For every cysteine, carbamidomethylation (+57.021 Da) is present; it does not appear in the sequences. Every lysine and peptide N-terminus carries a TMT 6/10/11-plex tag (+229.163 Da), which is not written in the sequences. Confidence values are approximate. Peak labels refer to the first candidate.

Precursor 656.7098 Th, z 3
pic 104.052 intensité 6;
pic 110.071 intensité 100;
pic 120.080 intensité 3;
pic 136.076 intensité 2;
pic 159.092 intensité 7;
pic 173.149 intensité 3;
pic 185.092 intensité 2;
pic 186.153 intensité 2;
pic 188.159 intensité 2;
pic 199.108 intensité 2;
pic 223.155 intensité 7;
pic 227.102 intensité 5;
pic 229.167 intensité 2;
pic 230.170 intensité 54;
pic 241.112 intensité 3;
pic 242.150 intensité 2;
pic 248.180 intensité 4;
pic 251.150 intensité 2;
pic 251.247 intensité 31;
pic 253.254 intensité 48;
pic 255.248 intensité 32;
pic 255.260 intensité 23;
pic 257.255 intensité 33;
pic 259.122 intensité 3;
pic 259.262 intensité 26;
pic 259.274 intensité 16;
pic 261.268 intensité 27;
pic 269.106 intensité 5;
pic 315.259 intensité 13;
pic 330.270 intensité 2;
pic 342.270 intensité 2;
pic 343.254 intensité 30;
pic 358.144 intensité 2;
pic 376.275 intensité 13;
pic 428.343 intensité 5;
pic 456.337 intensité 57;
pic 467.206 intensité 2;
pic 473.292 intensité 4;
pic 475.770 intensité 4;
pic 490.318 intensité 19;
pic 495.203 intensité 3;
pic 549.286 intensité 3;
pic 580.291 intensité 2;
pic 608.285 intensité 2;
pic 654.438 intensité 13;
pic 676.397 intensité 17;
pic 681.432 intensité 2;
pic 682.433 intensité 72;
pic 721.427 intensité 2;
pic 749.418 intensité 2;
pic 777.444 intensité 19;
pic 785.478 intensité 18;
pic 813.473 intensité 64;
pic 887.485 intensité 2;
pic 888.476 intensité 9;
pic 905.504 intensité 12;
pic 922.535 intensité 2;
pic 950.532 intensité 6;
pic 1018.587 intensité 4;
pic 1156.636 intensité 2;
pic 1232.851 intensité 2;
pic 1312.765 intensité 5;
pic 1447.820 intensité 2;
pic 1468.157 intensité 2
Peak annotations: y1 +K 376.275, y2 +N 490.318, y3 +W 676.397, y4 +T 777.444, y5 +Q 905.504, y6 +I 1018.587, b1 +I 343.254, b2 +I 456.337, b4 +PE 682.433, b5 +M 813.473, b6 +H 950.532, b6^2 475.770, y2-NH3 473.292, y5-H2O 887.485, y5-NH3 888.476, a1 315.259, a2 428.343, a4 654.438, a5 785.478, a6 922.535, internal-PE-CO 199.108, internal-HI-CO 223.155, internal-PE 227.102, internal-MH-CO 241.112, internal-IQ 242.150, internal-HI 251.150, internal-MH 269.106, internal-PEM 358.144, internal-PEMH 495.203, internal-PEMHI 608.285, immonium M 104.052, immonium H 110.071, immonium W 159.092, tag ion 230.170
ID: IIPEMHIQTWNK (confidence 99%)
Modified residues: only the fixed ones | Formula: C85[13C]8H148N20[15N]2O22S | Precursor mass error: +0.4 ppm | Intensity explained: 67% | Observed mass: 1967.108 Da | Residues whose order the peaks leave open: P3-E4

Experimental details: The biological material was derived from Mytilus galloprovincialis. Conditions of this sample: material: oocytes; multiplexed conditions: seawater control, DMSO 1.5 M, ethylene glycol 1.5 M, each cryoprotectant with flash freezing or monitored slow freezing; fraction: 7. Digestion was done with trypsin. Measured on LTQ Orbitrap Elite.